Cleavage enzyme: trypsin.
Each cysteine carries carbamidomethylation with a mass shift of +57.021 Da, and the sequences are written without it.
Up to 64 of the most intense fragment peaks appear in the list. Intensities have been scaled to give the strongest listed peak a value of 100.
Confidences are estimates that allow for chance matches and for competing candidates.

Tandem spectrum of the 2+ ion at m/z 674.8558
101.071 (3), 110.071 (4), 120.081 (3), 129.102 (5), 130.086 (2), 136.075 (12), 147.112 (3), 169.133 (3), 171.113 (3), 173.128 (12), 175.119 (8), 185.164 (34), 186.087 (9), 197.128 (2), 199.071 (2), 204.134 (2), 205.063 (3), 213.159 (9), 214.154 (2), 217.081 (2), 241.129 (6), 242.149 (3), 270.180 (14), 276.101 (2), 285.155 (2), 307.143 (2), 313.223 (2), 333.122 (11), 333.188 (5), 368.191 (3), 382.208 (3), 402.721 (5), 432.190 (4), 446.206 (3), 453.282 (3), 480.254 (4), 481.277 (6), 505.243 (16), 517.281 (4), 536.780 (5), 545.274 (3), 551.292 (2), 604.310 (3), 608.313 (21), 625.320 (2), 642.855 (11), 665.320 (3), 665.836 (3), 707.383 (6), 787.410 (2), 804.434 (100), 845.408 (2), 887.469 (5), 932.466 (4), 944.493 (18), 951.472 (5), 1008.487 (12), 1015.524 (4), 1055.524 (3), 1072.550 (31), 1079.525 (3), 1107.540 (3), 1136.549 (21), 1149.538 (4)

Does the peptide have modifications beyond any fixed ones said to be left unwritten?
Yes. What should be reported: oxidation on M6.

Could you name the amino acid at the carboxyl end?
Arginine, R.

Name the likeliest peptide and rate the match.
VIGAGM[Oxidation]PVGAFGTR
Estimated confidence: 0.99

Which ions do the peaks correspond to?
175.119 y1+, 333.188 y3+, 480.254 y4+, 551.292 y5+, 608.313 y6+, 707.383 y7+, 804.434 y8+, 402.721 y8++, 951.472 y9+, 1008.487 y10+, 1079.525 y11+, 1136.549 y12+, 625.320 y13++, 213.159 b2+, 270.180 b3+, 545.274 b6+, 787.410 y8-NH3+, 887.469 y9-CH4SO+, 944.493 y10-CH4SO+, 1015.524 y11-CH4SO+, 1072.550 y12-CH4SO+, 481.277 b6-CH4SO+, 1055.524 b12-H2O+, 185.164 a2+, 517.281 a6+, 642.855 parent-CH4SO++, 169.133 int PV-CO, 171.113 int IG, 186.087 int GAG, 197.128 int PV, 205.063 int GM[Oxidation], 242.149 int IGA, 276.101 int AGM[Oxidation], 333.122 int GAGM[Oxidation], 120.081 imm(F)

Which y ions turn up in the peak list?
y1, y3, y4, y5, y6, y7, y8, y9, y10, y11, y12 and y13.

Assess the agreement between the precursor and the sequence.
Calculated m/z 674.8557 implies an error of +0.1 ppm.

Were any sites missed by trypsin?
No.